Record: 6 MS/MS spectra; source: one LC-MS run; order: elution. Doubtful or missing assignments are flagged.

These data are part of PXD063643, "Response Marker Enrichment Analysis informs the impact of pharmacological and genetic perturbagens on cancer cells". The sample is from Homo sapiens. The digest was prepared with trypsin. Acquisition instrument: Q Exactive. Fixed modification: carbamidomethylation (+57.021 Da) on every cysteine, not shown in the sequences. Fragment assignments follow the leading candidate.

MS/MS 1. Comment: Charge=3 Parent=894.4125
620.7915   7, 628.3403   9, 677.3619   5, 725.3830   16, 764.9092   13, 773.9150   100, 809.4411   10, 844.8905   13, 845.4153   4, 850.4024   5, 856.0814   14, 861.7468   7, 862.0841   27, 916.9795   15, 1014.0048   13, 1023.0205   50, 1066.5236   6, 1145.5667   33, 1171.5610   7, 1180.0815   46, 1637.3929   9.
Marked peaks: y11 2+ (628.3403), y13 2+ +PP (725.3830), y14 2+ +P (773.9150), y15 2+ +A (809.4411), y17 2+ +NT (916.9795), y19 2+ +PD (1023.0205), y20 2+ +S (1066.5236), y22 2+ +GT (1145.5667), y14-H2O 2+ (764.9092), y19-H2O 2+ (1014.0048), y23-H3PO4 2+ (1180.0815), precursor-H3PO4 3+ (861.7468)
Call: SHS[+79.9663]GTSPDNTAPPPPPPRPQPSHSR
Conf.: 0.60
Alternative assignments: SHSGTS[+79.9663]PDNTAPPPPPPRPQPSHSR (0.20); SHSGT[+79.9663]SPDNTAPPPPPPRPQPSHSR (0.05)

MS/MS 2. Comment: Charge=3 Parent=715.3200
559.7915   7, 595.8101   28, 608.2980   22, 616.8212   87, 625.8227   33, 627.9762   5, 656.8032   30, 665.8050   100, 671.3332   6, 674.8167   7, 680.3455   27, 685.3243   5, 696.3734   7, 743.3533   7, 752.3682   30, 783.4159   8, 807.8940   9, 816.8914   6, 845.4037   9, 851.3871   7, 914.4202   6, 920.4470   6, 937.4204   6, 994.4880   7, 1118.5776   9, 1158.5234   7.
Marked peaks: y6 (696.3734), y7 +S (783.4159), y10 +PTH (1118.5776), y10 2+ (559.7915), y13 2+ +PGS (680.3455), y15 2+ +SG (752.3682), y16 2+ +E (816.8914), y17 2+ +G (845.4037), y13-H2O 2+ (671.3332), y16-H2O 2+ (807.8940)
Call: S[+79.9663]LSSGESGPGSPTHSHSLSPR
Conf.: 0.35
Alternative assignments: SLSS[+79.9663]GESGPGSPTHSHSLSPR (0.25); SLS[+79.9663]SGESGPGSPTHSHSLSPR (0.25)

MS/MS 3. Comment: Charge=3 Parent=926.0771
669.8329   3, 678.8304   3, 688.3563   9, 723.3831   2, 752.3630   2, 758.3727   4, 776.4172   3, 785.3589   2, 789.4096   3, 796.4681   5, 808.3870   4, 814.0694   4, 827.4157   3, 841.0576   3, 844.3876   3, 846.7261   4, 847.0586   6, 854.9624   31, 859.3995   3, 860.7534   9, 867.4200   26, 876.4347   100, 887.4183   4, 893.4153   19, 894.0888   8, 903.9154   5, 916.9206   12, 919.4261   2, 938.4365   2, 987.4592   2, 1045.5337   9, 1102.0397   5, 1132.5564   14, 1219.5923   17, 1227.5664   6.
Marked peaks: y6 (688.3563), y7 +T (789.4096), y10 +GAQ (1045.5337), y11 +S (1132.5564), y12 +S (1219.5923), y13 2+ +H (678.8304), y22 2+ (1102.0397), y25 3+ +PAS[+79.9663] (846.7261), y13-H2O 2+ (669.8329), precursor-H3PO4 3+ (893.4153), y25 3+ M+1 (847.0586)
Call: S[+79.9663]APAS[+79.9663]PNHAGVLSAHSSGAQTPESLSR
Conf.: 0.65
Alternative assignments: SAPAS[+79.9663]PNHAGVLS[+79.9663]AHSSGAQTPESLSR (0.15); S[+79.9663]APASPNHAGVLS[+79.9663]AHSSGAQTPESLSR (0.10)

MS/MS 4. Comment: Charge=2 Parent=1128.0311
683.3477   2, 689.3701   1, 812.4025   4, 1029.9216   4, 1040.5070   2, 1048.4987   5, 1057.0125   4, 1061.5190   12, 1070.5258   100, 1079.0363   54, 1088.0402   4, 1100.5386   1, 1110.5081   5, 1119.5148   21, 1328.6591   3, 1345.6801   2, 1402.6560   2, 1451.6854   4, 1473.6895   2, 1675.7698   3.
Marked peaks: y5 (683.3477), y6 +E (812.4025), y8 +LD (1040.5070), b12 (1328.6591), y13-H3PO4 (1451.6854), b6-NH3 (689.3701), b10-H2O (1110.5081), b13-H3PO4 (1345.6801), precursor-H3PO4 2+ (1079.0363), precursor-NH3 2+ (1119.5148)
Call: QRPVPQPS[+79.9663]SASLDEYTLMR
Conf.: 0.40
Alternative assignments: QRPVPQPSS[+79.9663]ASLDEYTLMR (0.25); QRPVPQPSSAS[+79.9663]LDEYTLMR (0.20)

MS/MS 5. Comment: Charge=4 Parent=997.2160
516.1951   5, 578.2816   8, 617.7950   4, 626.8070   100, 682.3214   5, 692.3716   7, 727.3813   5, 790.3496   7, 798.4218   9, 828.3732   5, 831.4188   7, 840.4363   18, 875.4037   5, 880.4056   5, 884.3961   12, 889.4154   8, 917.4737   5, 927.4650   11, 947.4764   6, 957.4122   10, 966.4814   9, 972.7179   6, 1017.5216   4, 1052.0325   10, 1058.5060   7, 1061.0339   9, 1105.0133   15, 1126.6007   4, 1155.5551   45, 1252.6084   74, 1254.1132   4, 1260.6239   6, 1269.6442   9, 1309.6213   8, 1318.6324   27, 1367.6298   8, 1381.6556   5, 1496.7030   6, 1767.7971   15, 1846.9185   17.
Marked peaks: y6 (727.3813), y7 +A (798.4218), y8 +E (927.4650), y9 +M (1058.5060), y10 +P (1155.5551), y10 2+ (578.2816), y11 +P (1252.6084), y11 2+ (626.8070), y12 +E (1381.6556), y16 (1767.7971), y16 2+ (884.3961), y21 2+ (1105.0133), b15 2+ (889.4154), b25 2+ (1367.6298), y11-H2O 2+ (617.7950), y12-H2O 2+ (682.3214), y16-H2O 2+ (875.4037), b7-H3PO4 (790.3496), b15-H3PO4 2+ (840.4363), b15-H2O 2+ (880.4056), b17-H3PO4 2+ (917.4737), b19-H3PO4 2+ (1017.5216), b20-H3PO4 2+ (1061.0339), b24-H3PO4 2+ (1254.1132), b25-H3PO4 2+ (1318.6324), precursor-H3PO4 4+ (972.7179), int. PSSDE (516.1951)
Call: NS[+79.9663]PVTKT[+79.9663]PPRDLPTIPGVTSPSSDEPPMEASQSHLR
Conf.: 0.65
Alternative assignments: NS[+79.9663]PVT[+79.9663]KTPPRDLPTIPGVTSPSSDEPPMEASQSHLR (0.15); NSPVT[+79.9663]KT[+79.9663]PPRDLPTIPGVTSPSSDEPPMEASQSHLR (0.05)

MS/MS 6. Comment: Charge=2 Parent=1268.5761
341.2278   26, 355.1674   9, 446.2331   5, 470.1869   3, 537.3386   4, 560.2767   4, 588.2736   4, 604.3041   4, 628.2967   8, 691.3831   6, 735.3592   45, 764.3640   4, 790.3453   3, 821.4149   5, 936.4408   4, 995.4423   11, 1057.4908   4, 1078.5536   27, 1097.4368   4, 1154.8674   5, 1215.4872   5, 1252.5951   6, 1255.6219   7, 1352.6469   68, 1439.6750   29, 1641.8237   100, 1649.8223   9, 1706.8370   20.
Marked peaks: y8 (995.4423), y10 2+ +FL (628.2967), y11 +P (1352.6469), y12 +S (1439.6750), y14 +PL (1649.8223), y15 +G (1706.8370), b9 (1097.4368)
Call: YIS[+79.9663]QEEGPLSPFLGQLDEDYR
Conf.: 0.80
Alternative assignments: Y[+79.9663]ISQEEGPLSPFLGQLDEDYR (0.10)